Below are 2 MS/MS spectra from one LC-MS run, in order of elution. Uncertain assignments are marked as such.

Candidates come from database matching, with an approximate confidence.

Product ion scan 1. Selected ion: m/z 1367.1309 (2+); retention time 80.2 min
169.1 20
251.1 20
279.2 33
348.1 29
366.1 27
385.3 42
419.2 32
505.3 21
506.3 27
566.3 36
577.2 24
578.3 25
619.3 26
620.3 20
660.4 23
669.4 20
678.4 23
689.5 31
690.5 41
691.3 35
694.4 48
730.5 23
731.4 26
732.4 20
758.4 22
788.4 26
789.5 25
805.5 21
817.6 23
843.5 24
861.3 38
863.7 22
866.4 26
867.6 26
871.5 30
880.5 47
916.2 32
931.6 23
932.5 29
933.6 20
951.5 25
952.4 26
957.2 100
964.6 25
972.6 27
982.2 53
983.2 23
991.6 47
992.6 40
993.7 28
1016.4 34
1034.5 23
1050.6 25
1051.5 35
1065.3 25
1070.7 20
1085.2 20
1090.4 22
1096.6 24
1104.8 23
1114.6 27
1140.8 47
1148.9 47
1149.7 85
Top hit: YDSAPATDGSGTALGW[Dioxidation]TVAWKNNYR
Confidence: doubtful
Runners-up: nothing close
Observed mass: 2732.247 Da
Fragment annotation:
y(4): 566.3
y(5) +K: 694.4
y(6) +W: 880.5
y(7) +A: 951.5
y(8) +V: 1050.6
y(17)++: 957.2
y(19)++ +TD: 1065.3
b(2) +YD: 279.2
b(3) +S: 366.1
b(3)-H2O: 348.1
b(4)-H2O: 419.2
a(2): 251.1
a(5): 506.3
a(6): 577.2
a(7): 678.4

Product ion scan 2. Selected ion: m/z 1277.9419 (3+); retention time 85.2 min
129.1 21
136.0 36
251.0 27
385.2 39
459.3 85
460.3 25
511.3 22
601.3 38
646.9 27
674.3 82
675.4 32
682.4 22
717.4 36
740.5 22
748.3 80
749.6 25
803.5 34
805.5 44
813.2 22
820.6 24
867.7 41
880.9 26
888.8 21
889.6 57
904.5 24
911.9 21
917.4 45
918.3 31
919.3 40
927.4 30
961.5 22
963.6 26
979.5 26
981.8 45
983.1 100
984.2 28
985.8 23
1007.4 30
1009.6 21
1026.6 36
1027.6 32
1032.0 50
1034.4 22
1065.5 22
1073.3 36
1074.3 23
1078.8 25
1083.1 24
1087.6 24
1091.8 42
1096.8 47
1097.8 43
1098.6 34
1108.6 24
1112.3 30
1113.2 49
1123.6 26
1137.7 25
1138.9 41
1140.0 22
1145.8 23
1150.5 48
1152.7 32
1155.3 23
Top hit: NGSFWRPPPLNPYLHGMSEEQETEAFVEEPSKK via the M+1 peak
Confidence: fairly confident
Runners-up: nothing close
Mods: none | Explained intensity: 31% | Backbone bonds with an ion: 12 of 32 | Observed mass: 3830.804 Da (M+1 peak)
Fragment annotation:
y(4): 459.3
y(6) +EE: 717.4
y(8) +FV: 963.6
y(9) +A: 1034.4
y(19)++: 1096.8
b(6): 748.3
b(10): 1152.7
b(12)++ +NP: 682.4
b(14)++ +YL: 820.6
b(15)++ +H: 888.8
b(16)++ +G: 917.4
b(17)++ +M: 983.1
b(18)++ +S: 1026.6
y(1)-H2O: 129.1
y(19)-H2O++: 1087.6
imm(Y): 136.0
y(4) 13C: 460.3

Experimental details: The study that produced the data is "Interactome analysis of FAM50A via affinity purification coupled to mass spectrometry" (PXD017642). Source organism: Homo sapiens. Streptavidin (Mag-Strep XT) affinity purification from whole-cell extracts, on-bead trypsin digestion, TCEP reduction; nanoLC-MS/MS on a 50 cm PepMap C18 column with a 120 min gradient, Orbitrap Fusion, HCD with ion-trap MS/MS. The sample: strain: HEK-293T/17; material: cells, whole-cell extract; extract: streptavidin affinity purification, on-bead tryptic digest. The proteins were cleaved with trypsin. The measurements used Orbitrap Fusion as the mass spectrometer and HCD for fragmentation. The fragment scans are low resolution (about ±0.5 m/z).